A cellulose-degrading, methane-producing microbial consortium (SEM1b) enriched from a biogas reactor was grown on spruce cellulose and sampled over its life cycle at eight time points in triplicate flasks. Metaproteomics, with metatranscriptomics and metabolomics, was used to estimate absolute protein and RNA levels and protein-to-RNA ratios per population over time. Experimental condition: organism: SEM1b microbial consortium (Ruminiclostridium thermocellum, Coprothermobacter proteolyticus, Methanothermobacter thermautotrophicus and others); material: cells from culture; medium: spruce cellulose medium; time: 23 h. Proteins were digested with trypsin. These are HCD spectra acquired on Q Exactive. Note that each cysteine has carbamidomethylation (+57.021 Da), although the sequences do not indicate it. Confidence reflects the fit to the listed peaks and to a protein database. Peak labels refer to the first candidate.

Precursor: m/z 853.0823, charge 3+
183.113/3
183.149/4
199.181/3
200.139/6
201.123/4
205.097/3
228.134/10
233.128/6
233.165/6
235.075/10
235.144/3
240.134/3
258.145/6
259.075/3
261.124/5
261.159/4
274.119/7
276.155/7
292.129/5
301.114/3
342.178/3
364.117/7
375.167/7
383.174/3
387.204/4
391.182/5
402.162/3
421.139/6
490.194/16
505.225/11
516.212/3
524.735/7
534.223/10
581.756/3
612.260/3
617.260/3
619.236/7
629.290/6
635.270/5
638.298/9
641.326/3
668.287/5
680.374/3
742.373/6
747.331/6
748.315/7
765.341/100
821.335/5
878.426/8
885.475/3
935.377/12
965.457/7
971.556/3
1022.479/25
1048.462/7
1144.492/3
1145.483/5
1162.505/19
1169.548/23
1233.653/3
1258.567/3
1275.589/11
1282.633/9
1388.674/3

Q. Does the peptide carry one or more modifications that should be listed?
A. Yes, as follows: oxidation on M1.

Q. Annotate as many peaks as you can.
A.
| m/z | ion |
|---|---|
| 183.11 | int. SI-H2O |
| 200.14 | int. NL-CO |
| 201.12 | int. SI |
| 205.10 | int. FG |
| 228.13 | int. NL |
| 233.13 | int. PY-CO |
| 233.17 | int. LF-CO |
| 235.08 | b2+ |
| 258.15 | y2-H2O+ |
| 261.12 | int. PY |
| 261.16 | int. LF |
| 274.12 | int. FGS-H2O |
| 276.16 | y2+ |
| 292.13 | int. FGS |
| 301.11 | int. GEN |
| 342.18 | int. NLN |
| 364.12 | b3+ |
| 375.17 | int. PYN |
| 383.17 | y6++ |
| 391.18 | y3+ |
| 402.16 | int. TGEN |
| 421.14 | b4+ |
| 490.19 | int. PYND |
| 505.23 | y4+ |
| 516.21 | b5-H2O+ |
| 534.22 | b5+ |
| 617.26 | b6-H2O+ |
| 619.24 | int. PYNDE |
| 635.27 | b6+ |
| 668.29 | y5+ |
| 747.33 | y6-H2O+ |
| 748.32 | y6-NH3+ |
| 765.34 | y6+ |
| 821.34 | b8+ |
| 878.43 | y7+ |
| 935.38 | b9+ |
| 965.46 | y8+ |
| 1022.48 | y9+ |
| 1048.46 | b10+ |
| 1144.49 | b11-H2O+ |
| 1145.48 | b11-NH3+ |
| 1162.51 | b11+ |
| 1169.55 | y10+ |
| 1258.57 | b12-NH3+ |
| 1275.59 | b12+ |
| 1282.63 | y11+ |
| 1388.67 | b13+ |

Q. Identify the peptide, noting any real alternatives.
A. M[Oxidation]SEGITGENLNILFGSIPYNDEK, probability 99%

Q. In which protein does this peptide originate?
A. M18 family aminopeptidase (Cthe_0726, A3DDD2, Acetivibrio thermocellus), residues 222 to 244.

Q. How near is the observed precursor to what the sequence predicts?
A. m/z (calc) = 853.0757; error = +7.7 ppm.

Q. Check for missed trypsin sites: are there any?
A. None were missed.